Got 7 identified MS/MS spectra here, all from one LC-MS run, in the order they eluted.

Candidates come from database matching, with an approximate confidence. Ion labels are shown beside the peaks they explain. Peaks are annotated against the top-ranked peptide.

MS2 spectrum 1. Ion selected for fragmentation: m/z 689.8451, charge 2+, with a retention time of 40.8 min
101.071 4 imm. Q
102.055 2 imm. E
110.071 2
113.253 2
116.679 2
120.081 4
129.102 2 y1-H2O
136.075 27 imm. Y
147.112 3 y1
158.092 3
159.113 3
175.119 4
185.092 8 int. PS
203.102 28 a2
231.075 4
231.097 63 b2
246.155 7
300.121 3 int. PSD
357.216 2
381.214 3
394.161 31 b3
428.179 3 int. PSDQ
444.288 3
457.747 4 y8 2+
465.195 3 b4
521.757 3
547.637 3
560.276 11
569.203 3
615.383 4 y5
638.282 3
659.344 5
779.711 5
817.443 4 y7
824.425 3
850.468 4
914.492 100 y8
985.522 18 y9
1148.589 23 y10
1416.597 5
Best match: TEYAPSDQNLLK
ID confidence: very strong
PTMs: none
Error: -1.4 ppm
Intensity explained: 80%
Protein: Replication protein A subunit (GSPATT00011502001, A0CYN4)

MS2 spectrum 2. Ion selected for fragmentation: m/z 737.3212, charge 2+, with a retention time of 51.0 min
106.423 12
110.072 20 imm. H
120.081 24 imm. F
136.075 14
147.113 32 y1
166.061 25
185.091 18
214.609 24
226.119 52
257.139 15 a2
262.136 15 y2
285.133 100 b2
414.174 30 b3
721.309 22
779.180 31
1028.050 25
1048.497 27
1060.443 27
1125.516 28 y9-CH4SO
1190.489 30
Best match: FHEFM[Oxidation]DFELDK
ID confidence: strong
PTMs: oxidation on M5
Error: -0.3 ppm
Intensity explained: 46%
Protein: PiggyBac transposable element-derived protein domain-containing protein (GSPATT00016627001, A0DFJ7)

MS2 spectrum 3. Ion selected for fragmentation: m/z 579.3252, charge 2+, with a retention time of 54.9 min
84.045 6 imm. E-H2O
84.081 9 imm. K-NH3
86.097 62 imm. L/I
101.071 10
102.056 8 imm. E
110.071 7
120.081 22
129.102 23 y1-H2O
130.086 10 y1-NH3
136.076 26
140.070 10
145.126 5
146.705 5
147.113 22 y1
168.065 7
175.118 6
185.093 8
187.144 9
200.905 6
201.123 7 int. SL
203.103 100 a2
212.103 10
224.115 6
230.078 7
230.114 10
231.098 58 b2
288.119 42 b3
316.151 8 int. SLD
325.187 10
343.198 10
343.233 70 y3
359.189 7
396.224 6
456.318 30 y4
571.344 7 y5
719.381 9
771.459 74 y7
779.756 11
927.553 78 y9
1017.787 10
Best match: TEGVSLDLPVK
ID confidence: very strong
PTMs: none
Error: +1.6 ppm
Intensity explained: 74%
Protein: Ketoreductase domain-containing protein (GSPATT00009600001, A0CR68)

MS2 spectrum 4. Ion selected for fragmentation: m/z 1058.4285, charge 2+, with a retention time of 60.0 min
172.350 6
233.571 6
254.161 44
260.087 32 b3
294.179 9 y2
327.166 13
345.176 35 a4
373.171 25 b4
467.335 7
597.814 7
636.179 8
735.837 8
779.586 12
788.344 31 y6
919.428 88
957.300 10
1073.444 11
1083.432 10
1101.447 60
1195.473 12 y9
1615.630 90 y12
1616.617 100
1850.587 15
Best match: SDGIQPYC[Carbamidomethyl]DEYSYEDFK
ID confidence: strong
PTMs: carbamidomethylation on C8
Error: +0.4 ppm
Intensity explained: 37%
Protein: Chromo domain-containing protein (GSPATT00005139001, A0BPC3)

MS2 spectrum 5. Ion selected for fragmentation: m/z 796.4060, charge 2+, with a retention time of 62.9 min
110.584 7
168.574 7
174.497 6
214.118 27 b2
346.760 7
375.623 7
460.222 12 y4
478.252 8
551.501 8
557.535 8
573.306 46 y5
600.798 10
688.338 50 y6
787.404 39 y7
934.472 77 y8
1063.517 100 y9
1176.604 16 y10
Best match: VNTTLEFVDLGNNR
ID confidence: very strong
PTMs: none
Error: -1.7 ppm
Intensity explained: 85%
Protein: UBC core domain-containing protein (GSPATT00031793001, A0BSP4)

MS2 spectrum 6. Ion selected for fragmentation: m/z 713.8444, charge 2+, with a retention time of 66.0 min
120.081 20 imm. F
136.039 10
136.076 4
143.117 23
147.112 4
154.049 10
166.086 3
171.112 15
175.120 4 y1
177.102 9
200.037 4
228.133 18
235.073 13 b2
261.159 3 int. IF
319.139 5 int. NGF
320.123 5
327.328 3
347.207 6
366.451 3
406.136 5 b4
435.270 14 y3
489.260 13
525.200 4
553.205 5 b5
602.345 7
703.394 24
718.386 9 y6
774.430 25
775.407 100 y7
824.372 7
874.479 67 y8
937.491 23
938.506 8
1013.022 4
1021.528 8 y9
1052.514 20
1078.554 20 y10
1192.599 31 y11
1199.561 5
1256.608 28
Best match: SM[Oxidation]NGFVGPADIFR
ID confidence: very strong
PTMs: oxidation on M2
Error: +2.2 ppm
Intensity explained: 51%
Apparently also in the isolation window: VAGFDYATLDNLK, 2+, precursor 713.87. Ions: 147.112 y1, 171.112 b2, 228.133 b3, 602.345 y5, 703.394 y6, 774.430 y7, 937.491 y8, 1052.514 y9, 1256.608 y11

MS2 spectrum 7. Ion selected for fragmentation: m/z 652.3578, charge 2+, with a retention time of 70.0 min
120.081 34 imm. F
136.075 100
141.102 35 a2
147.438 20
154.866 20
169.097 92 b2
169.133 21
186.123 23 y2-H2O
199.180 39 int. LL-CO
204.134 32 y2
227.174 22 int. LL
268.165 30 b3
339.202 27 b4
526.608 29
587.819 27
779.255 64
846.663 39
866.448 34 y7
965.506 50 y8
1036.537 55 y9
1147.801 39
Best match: APVAVC[Carbamidomethyl]EFLLGK
ID confidence: strong
PTMs: carbamidomethylation on C6
Error: +0.3 ppm
Intensity explained: 57%

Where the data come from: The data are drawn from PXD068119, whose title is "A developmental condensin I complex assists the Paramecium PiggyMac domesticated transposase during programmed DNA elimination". Organism(s): Paramecium tetraurelia. The study asks how the Paramecium PiggyMac (Pgm) domesticated transposase and its PgmL partners are targeted during programmed DNA elimination. Proximity labelling proteomes of Pgm and PgmL4a revealed condensin I subunits, and immunoprecipitations of a developmental condensin tested its physical links to the cleavage machinery. Enzymatic digestion was performed using trypsin. The experiment used timsTOF Pro 2 as its mass spectrometer.